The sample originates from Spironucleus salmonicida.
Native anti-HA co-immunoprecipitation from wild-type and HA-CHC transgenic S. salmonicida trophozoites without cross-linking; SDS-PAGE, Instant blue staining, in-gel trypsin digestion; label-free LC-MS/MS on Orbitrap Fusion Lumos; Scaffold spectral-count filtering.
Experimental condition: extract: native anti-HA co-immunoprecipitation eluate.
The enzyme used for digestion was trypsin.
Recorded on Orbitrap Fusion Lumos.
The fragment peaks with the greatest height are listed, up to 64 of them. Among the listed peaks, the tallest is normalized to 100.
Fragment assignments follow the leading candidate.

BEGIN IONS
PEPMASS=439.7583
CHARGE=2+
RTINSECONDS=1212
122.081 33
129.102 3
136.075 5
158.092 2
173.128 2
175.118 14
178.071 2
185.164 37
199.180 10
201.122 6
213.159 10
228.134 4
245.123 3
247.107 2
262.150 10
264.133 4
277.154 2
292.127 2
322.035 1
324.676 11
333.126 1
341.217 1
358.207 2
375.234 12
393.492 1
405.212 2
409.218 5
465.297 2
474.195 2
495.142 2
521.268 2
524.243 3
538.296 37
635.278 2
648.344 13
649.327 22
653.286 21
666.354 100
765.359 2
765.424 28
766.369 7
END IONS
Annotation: immonium Y at 136.075 | y1-NH3 at 158.092 | internal LS-CO at 173.128 | y1 at 175.118 | a2 at 185.164 | internal LS at 201.122 | b2 at 213.159 | internal VQ at 228.134 | y2-NH3 at 245.123 | y2 at 262.150 | internal QY-CO at 264.133 | internal YL at 277.154 | internal QY at 292.127 | y5-H2O(2+) at 324.676 | b3 at 341.217 | y3-NH3 at 358.207 | y3 at 375.234 | internal QYL at 405.212 | y4-NH3 at 521.268 | y4 at 538.296 | y5-H2O at 648.344 | y5-NH3 at 649.327 | y5 at 666.354 | y6 at 765.424
Best match: IVQYLSR - 99%
Modifications: none
Elemental formula: C40H67N11O11
Calculated monoisotopic mass: 877.5022 Da
Error: -0.1 ppm
Bond coverage: 6 of 6
Observed mass: 877.502 Da